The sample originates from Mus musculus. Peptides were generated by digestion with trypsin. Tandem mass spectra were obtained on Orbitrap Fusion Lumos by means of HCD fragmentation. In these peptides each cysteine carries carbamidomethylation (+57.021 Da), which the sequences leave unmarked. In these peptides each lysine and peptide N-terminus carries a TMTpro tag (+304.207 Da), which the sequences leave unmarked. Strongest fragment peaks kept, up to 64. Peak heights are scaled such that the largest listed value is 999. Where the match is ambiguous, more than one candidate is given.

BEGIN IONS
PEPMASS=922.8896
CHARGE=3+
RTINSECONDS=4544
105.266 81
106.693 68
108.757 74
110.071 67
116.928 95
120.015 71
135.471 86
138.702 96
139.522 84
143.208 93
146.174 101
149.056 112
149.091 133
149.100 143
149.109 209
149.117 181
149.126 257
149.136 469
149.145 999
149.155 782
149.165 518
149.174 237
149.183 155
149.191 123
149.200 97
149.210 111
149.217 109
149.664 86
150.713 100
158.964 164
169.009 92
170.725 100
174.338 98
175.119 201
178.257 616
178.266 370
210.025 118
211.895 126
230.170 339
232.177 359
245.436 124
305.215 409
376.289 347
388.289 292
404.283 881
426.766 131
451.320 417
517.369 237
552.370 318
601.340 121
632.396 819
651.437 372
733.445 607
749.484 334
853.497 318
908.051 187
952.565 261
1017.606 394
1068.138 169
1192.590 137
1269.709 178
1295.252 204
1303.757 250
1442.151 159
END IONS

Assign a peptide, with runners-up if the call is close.
VLDTPGPVADLKVSDVTK
Certainty: 99%

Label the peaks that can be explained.
tag ion at 305.215 | a1 at 376.289 | b1 at 404.283 | y1 at 451.320 | b2 at 517.369 | y2 at 552.370 | b3 at 632.396 | y3 at 651.437 | b4 at 733.445 | y8++ at 749.484 | y5 at 853.497 | b12++ at 908.051 | y6 at 952.565 | y14++ at 1017.606 | y15++ at 1068.138 | b10 at 1269.709